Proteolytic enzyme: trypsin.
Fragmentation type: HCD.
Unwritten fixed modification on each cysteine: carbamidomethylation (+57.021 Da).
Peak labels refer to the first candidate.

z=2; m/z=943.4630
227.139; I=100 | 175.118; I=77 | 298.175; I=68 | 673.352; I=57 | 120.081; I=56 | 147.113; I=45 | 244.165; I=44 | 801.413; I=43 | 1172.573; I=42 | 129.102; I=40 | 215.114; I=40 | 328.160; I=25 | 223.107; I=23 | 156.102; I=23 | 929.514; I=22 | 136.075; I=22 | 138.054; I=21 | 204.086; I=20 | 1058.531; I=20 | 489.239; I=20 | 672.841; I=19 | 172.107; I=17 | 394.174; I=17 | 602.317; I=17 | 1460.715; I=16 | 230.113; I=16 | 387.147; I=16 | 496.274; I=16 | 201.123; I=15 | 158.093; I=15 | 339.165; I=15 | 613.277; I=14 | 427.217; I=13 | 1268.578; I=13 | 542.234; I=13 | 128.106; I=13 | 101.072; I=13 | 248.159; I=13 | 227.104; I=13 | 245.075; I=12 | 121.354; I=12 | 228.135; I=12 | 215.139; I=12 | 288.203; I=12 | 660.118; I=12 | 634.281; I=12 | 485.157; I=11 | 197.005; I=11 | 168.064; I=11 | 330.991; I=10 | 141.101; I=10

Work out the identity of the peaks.
y(1) = 175.118, y(4) = 489.239, y(5) = 602.317, y(6) = 673.352, y(7) = 801.413, y(8) = 929.514, y(12) 2+ = 672.841, b(1) = 156.102, b(2) = 227.139, b(3) = 298.175, b(4) = 427.217, b(6) = 613.277, y(1)-NH3 = 158.093, b(12)-NH3 2+ = 634.281, a(1) = 128.106, internal ED = 245.075, internal AAED = 387.147, imm Q = 101.072

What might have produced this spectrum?
(+42.01)-LAAEDATNEKQALQGER
Probability correct: 99%

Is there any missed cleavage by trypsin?
The number of missed sites is 1: after K10.

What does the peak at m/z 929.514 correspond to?
m/z 929.514 represents y(8), namely the last 8 residues (KQALQGER), charge 1+.

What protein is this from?
Neurofilament light polypeptide (NEFL, P07196), residues 148 to 164.